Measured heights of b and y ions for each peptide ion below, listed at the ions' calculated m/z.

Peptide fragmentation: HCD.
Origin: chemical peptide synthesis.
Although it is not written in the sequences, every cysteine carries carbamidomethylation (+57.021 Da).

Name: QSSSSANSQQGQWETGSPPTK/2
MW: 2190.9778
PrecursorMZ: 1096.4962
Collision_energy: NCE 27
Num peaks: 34
147.113 1 y1+
216.098 5 b2+
248.160 1 y2+
303.130 1 b3+
345.213 9 y3+
390.162 2 b4+
442.266 100 y4+
477.194 3 b5+
529.298 8 y5+
548.231 2 b6+
586.320 14 y6+
662.274 4 b7+
687.367 20 y7+
749.306 3 b8+
816.410 16 y8+
858.403 1 y16++
877.365 3 b9+
945.435 2 y18++
988.951 2 y19++
1002.489 21 y9+
1005.423 5 b10+
1062.445 3 b11+
1130.548 5 y10+
1187.569 26 y11+
1190.503 3 b12+
1315.628 16 y12+
1443.686 7 y13+
1505.625 1 b14+
1530.718 10 y14+
1606.673 1 b15+
1644.761 6 y15+
1715.798 4 y16+
1750.726 3 b17+
1802.830 1 y17+

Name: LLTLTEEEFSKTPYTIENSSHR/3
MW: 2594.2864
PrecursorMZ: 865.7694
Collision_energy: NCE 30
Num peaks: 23
175.119 32 y1+
227.175 66 b2+
328.223 47 b3+
399.210 7 y3+
486.242 14 y4+
600.285 32 y5+
602.291 42 y10++
716.863 8 y12++
729.327 50 y6+
760.379 13 y13++
833.913 19 y14++
842.411 29 y7+
898.434 15 y15++
943.459 30 y8+
962.955 29 y16++
1027.477 34 y17++
1078.000 52 y18++
1106.522 10 y9+
1134.543 32 y19++
1185.066 54 y20++
1203.575 100 y10+
1304.623 36 y11+
1392.726 10 b12+

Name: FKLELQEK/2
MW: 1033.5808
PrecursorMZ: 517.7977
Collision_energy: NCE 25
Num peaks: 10
147.113 18 y1+
276.155 3 y2+
276.171 15 b2+
389.255 5 b3+
444.263 8 y7++
517.298 59 y4+
518.297 100 b4+
646.341 7 y5+
759.425 35 y6+
759.440 35 b6+

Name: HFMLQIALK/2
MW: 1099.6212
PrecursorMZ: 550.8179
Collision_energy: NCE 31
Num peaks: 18
147.113 48 y1+
260.197 41 y2+
285.135 92 b2+
329.163 15 b5++
331.234 21 y3+
385.705 18 b6++
416.175 12 b3+
421.223 12 b7++
444.318 11 y4+
529.259 14 b4+
572.377 8 y5+
657.318 60 b5+
685.461 22 y6+
770.402 38 b6+
816.501 100 y7+
841.439 59 b7+
954.523 16 b8+
963.570 96 y8+

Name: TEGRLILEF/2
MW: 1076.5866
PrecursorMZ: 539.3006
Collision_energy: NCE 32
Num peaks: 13
166.086 93 y1+
231.098 7 b2+
279.156 2 b5++
295.129 6 y2+
335.698 8 b6++
392.240 5 b7++
444.220 10 b4+
557.304 18 b5+
670.388 84 b6+
783.472 100 b7+
847.504 41 y7+
912.515 94 b8+
976.546 7 y8+

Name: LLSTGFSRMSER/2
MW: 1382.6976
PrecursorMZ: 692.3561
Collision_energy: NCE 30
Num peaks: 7
175.119 100 y1+
227.175 27 b2+
485.232 8 y8++
522.234 8 y4+
579.272 25 y10++
635.814 12 y11++
1209.593 44 b11+

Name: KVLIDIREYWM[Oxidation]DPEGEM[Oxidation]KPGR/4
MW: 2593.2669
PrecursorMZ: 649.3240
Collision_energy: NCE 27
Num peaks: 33
175.119 6 y1+
228.171 12 b2+
229.148 1 y4++
302.665 11 y5++
329.193 31 y3+
341.255 6 b3+
395.697 22 y7++
419.779 2 b7++
454.339 3 b4+
457.288 6 y4+
460.219 4 y8++
508.745 100 y9++
559.289 2 b13+++
566.259 6 y10++
569.366 33 b5+
604.324 6 y5+
639.776 4 y11++
658.872 4 b10++
675.977 77 y16+++
714.319 9 y17+++
732.389 4 b11++
752.014 16 y18+++
789.708 64 y19+++
789.903 33 b12++
790.388 81 y7+
822.731 34 y20+++
902.951 4 b14++
919.430 7 y8+
931.461 2 b15++
995.983 3 b16++
1016.483 7 y9+
1070.975 3 y17++
1127.517 3 y18++

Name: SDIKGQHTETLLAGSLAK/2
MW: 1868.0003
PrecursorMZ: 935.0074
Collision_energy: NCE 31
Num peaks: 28
147.113 46 y1+
218.150 60 y2+
331.234 30 y3+
475.287 49 y5+
501.267 30 b5+
546.325 53 y6+
549.265 18 b10++
605.807 23 b11++
620.848 29 y12++
629.325 31 b6+
662.349 37 b12++
713.388 29 y14++
726.378 23 b14++
766.384 36 b7+
769.894 29 b15++
777.436 59 y15++
833.978 100 y16++
867.432 21 b8+
873.540 34 y9+
996.474 19 b9+
1002.583 31 y10+
1103.631 40 y11+
1210.606 27 b11+
1240.690 64 y12+
1323.690 30 b12+
1394.727 22 b13+
1425.770 79 y14+
1538.781 16 b15+

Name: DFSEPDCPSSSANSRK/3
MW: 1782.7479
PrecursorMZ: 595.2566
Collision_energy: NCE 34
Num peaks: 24
147.113 29 y1+
263.103 36 b2+
288.167 1 y5++
303.214 1 y2+
331.683 2 y6++
350.135 10 b3+
375.199 1 y7++
390.246 2 y3+
418.715 3 y8++
467.241 18 y9++
504.289 6 y4+
547.256 45 y10++
575.326 7 y5+
604.770 7 y11++
653.296 100 y12++
662.358 11 y6+
717.818 3 y13++
749.390 13 y7+
761.334 8 y14++
836.422 10 y8+
933.475 50 y9+
1093.505 6 y10+
1208.532 5 y11+
1305.585 2 y12+

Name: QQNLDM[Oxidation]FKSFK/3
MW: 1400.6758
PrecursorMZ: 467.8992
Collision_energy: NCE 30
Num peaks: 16
147.113 52 y1+
255.158 4 y4++
257.124 8 b2+
294.181 25 y2+
328.692 12 y5++
371.167 3 b3+
381.213 77 y3+
402.210 60 y6++
459.723 100 y7++
509.308 31 y4+
516.265 51 y8++
573.287 57 y9++
628.292 12 b10++
656.377 41 y5+
803.412 18 y6+
918.439 40 y7+

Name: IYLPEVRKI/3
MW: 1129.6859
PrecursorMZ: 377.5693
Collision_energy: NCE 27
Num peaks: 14
132.102 1 y1+
258.187 2 y4++
260.197 1 y2+
277.155 11 b2+
322.708 1 y5++
371.235 100 y6++
390.239 1 b3+
416.298 2 y3+
427.777 12 y7++
509.308 2 y8++
515.366 13 y4+
644.409 15 y5+
741.462 52 y6+
854.546 1 y7+

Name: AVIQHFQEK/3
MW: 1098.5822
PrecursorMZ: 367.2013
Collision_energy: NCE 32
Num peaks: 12
147.113 43 y1+
171.113 38 b2+
276.155 26 y2+
344.674 45 y5++
404.214 36 y3+
408.704 6 y6++
465.246 15 y7++
514.780 2 y8++
551.282 94 y4+
688.341 100 y5+
816.400 19 y6+
929.484 2 y7+